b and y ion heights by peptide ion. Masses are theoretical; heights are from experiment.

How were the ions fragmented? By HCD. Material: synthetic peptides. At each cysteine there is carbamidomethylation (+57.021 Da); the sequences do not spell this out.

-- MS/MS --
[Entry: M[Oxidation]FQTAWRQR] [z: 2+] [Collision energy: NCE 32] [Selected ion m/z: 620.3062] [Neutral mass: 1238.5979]
m/z (Th),abundance,Annotation
175.119,999,y1+
295.111,218,b2+
303.178,349,y2+
323.183,39,y4++
358.701,160,y5++
409.225,136,y6++
423.170,239,b3+
459.279,97,y3+
473.254,264,y7++
524.217,59,b4+
546.789,434,y8++
595.254,55,b5+
645.358,113,y4+
716.395,135,y5+
817.443,190,y6+
937.435,62,b7+
945.501,111,y7+
1065.493,98,b8+

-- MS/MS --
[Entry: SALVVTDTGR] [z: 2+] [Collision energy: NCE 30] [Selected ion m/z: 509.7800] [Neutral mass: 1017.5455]
m/z (Th),abundance,Annotation
159.076,142,b2+
175.119,20,y1+
232.140,7,y2+
272.160,527,b3+
324.669,12,y6++
333.188,155,y3+
371.229,162,b4+
374.203,4,y7++
448.215,93,y4+
470.297,22,b5+
549.263,463,y5+
648.331,999,y6+
686.372,28,b7+
747.400,530,y7+
860.484,109,y8+

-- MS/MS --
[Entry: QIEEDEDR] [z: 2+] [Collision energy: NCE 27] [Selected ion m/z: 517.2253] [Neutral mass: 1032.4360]
m/z (Th),abundance,Annotation
175.119,999,y1+
242.150,41,b2+
290.146,53,y2+
396.654,53,y6++
419.188,113,y3+
534.215,296,y4+
663.258,202,y5+
792.301,328,y6+

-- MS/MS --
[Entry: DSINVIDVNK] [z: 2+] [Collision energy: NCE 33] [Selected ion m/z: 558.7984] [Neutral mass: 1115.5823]
m/z (Th),abundance,Annotation
147.113,125,y1+
203.066,280,b2+
261.156,507,y2+
316.150,97,b3+
360.224,337,y3+
430.193,163,b4+
475.251,565,y4+
529.262,104,b5+
588.335,903,y5+
687.404,425,y6+
801.446,999,y7+
914.531,126,y8+